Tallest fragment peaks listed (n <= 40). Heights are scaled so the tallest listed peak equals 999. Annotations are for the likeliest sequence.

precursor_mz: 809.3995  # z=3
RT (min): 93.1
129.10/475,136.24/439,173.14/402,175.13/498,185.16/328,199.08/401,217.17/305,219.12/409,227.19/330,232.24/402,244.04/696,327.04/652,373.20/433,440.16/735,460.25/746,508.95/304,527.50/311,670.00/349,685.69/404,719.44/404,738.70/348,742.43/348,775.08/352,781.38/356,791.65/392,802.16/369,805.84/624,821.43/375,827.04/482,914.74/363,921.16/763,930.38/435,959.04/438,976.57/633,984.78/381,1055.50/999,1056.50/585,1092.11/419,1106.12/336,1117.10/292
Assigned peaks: y1 +R at 175.13; y7 at 821.43; y9 +PH at 1055.50; y12(2+) +SDL at 685.69; y13(2+) +L at 742.43; y16(2+) +DEL at 921.16; y17(2+) +Q at 984.78; y19(2+) +TI at 1092.11; b2 +DQ at 244.04; b20-H2O(2+) at 1117.10; immonium Y at 136.24
First choice: DQTIQDELLSDLPHGPLSEYR (90%)
PTMs: none
Calculated monoisotopic mass: 2425.1761 Da
Precursor error: +0.2 ppm
Intensity explained: 31%
Bonds covered: 8 of 20
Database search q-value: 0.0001
Measured neutral mass: 2425.177 Da
Order not shown by the fragments: D1-Q2, T3-I4, D6-L8, S10-L12, P13-H14, G15-Y20

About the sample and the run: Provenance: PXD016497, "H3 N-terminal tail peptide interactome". Sample origin: Xenopus laevis. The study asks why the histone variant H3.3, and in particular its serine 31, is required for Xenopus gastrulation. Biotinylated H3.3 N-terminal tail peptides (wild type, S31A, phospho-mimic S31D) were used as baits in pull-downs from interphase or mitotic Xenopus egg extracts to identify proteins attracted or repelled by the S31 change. Sample conditions: material: egg extract; extract: biotinylated H3.3 N-terminal tail peptide pull-down, streptavidin beads. Proteolysis was carried out with trypsin. Instrument: Orbitrap Fusion, HCD. Fragment masses are of low resolution, good to about 0.5 m/z.